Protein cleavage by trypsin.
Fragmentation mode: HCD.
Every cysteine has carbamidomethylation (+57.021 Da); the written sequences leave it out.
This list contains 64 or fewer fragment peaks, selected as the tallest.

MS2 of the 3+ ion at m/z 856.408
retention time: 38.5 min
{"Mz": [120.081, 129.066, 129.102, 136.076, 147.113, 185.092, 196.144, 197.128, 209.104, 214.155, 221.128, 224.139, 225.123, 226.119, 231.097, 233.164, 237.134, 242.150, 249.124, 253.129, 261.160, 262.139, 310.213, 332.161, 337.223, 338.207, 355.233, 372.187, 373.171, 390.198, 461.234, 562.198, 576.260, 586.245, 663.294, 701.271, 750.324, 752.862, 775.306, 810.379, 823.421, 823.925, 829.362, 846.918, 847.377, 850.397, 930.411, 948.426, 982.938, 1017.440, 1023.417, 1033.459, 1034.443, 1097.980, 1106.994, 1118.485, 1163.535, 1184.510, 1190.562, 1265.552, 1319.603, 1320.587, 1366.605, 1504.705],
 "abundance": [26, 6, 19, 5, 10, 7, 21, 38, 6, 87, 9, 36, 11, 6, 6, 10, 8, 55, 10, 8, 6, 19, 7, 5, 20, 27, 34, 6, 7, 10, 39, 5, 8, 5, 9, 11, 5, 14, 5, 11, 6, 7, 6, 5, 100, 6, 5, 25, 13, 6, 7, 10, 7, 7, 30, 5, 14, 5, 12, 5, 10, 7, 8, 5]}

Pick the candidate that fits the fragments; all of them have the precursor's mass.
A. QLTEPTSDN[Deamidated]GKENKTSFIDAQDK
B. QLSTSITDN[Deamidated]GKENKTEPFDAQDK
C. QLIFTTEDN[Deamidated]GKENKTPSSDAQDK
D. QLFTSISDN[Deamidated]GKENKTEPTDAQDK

Choose C, QLIFTTEDN[Deamidated]GKENKTPSSDAQDK.

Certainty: very strong
Matched peaks:
  120.081 Imm-F
  129.102 y1-H2O+
  147.113 y1+
  185.092 int. PS
  214.155 a2+
  221.128 int. FT-CO
  224.139 b2-H2O+
  225.123 b2-NH3+
  231.097 int. TE
  233.164 int. IF-CO
  242.150 b2+
  249.124 int. FT
  261.160 int. IF
  262.139 y2+
  337.223 b3-H2O+
  338.207 b3-NH3+
  355.233 b3+
  372.187 y3-H2O+
  373.171 y3-NH3+
  390.198 y3+
  461.234 y4+
  576.260 y5+
  586.245 int. PSSDAQ
  663.294 y6+
  750.324 y7+
  752.862 y14++
  810.379 y15++
  829.362 y8-H2O+
  847.377 y8+
  850.397 precursor-H2O+++
  930.411 y9-H2O+
  948.426 y9+
  982.938 y18++
  1033.459 y19++
  1097.980 y20-H2O++
  1106.994 y20++
  1163.535 y21++
  1190.562 y11+
  1319.603 y12+